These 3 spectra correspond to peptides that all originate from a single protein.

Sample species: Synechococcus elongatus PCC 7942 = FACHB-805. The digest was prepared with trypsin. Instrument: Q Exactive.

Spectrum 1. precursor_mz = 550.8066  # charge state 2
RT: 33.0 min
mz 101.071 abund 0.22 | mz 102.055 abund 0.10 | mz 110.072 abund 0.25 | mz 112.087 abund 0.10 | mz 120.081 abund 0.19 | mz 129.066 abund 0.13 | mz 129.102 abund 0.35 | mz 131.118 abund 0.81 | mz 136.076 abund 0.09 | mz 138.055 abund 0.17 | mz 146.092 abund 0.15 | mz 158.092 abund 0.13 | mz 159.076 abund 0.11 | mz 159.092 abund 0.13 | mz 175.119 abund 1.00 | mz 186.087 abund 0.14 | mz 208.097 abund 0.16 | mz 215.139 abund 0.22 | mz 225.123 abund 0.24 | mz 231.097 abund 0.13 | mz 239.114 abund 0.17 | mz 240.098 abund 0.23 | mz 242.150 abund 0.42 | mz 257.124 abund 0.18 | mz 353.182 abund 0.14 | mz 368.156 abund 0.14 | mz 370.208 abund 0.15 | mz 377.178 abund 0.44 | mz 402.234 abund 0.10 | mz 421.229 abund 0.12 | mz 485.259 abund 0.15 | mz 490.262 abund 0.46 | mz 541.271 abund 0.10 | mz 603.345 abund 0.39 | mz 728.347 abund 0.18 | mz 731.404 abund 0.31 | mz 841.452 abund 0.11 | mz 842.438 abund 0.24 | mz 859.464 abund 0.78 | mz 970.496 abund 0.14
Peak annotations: 175.119 [y1] | 377.178 [y3] | 490.262 [y4] | 603.345 [y5] | 731.404 [y6] | 859.464 [y7] | 242.150 [b2] | 370.208 [b3] | 158.092 [y1-NH3] | 841.452 [y7-H2O] | 842.438 [y7-NH3] | 421.229 [y7-H2O++] | 970.496 [y8-NH3] | 485.259 [y8-H2O++] | 225.123 [b2-NH3] | 353.182 [b3-NH3] | 257.124 [int(QQ)] | 101.071 [immonium Q] | 112.087 [immonium R-NH3]
Shortlist:
1. LQQQLLSDR: 0.99

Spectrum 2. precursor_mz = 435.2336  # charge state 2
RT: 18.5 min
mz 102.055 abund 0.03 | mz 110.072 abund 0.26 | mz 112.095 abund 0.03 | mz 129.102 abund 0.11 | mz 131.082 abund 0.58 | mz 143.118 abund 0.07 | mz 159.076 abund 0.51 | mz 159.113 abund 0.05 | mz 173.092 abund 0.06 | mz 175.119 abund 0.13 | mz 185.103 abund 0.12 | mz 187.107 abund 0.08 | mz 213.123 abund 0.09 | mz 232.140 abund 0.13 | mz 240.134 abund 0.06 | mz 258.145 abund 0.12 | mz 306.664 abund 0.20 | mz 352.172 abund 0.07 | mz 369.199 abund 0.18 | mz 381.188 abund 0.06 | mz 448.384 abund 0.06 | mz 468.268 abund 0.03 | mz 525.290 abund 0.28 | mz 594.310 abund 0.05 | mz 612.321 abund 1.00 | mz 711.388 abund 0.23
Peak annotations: 175.119 [y1] | 232.140 [y2] | 369.199 [y3] | 468.268 [y4] | 525.290 [y5] | 612.321 [y6] | 306.664 [y6++] | 711.388 [y7] | 159.076 [b2] | 258.145 [b3] | 352.172 [y3-NH3] | 594.310 [y6-H2O] | 240.134 [b3-H2O] | 131.082 [a2] | 159.113 [int(VS-CO)] | 187.107 [int(VS)] | 381.188 [int(SGVH)] | 110.072 [immonium H]
Shortlist:
1. SAVSGVHGR: 0.99

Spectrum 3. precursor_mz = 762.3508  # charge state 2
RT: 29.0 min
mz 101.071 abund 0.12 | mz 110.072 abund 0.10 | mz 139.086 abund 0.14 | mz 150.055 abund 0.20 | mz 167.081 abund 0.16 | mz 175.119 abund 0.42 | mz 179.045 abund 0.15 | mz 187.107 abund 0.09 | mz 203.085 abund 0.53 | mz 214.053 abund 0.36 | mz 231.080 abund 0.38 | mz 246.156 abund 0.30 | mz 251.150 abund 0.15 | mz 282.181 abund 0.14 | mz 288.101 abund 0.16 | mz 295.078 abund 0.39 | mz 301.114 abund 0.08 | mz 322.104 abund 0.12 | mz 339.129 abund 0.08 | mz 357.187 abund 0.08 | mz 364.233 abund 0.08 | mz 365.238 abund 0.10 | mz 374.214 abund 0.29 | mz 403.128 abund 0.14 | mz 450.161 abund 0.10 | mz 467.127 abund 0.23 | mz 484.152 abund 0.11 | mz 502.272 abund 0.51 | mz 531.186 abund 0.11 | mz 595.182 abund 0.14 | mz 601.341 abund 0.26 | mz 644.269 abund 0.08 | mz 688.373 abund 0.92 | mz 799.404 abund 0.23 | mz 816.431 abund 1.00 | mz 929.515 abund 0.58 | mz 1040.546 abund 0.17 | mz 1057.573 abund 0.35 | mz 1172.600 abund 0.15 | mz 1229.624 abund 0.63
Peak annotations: 175.119 [y1] | 246.156 [y2] | 374.214 [y3] | 502.272 [y4] | 601.341 [y5] | 688.373 [y6] | 816.431 [y7] | 929.515 [y8] | 1057.573 [y9] | 1172.600 [y10] | 1229.624 [y11] | 295.078 [b2] | 467.127 [b4] | 595.182 [b5] | 357.187 [y3-NH3] | 799.404 [y7-NH3] | 1040.546 [y9-NH3] | 231.080 [b2-CH4SO] | 288.101 [b3-CH4SO] | 403.128 [b4-CH4SO] | 531.186 [b5-CH4SO] | 644.269 [b6-CH4SO] | 187.107 [int(SV)] | 301.114 [int(GDQ)] | 101.071 [immonium Q]
Shortlist:
1. M(ox)M(ox)GDQLQSVQQAR: 0.99

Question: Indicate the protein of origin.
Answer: Elongation factor EF-G (Synpcc7942_2082, Q31LF7).

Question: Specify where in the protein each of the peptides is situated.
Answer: MMGDQLQSVQQAR (325-337), SAVSGVHGR (455-463), LQQQLLSDR (652-660).

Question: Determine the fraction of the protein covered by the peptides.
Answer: The covered part amounts to 31 of 662 residues (5%).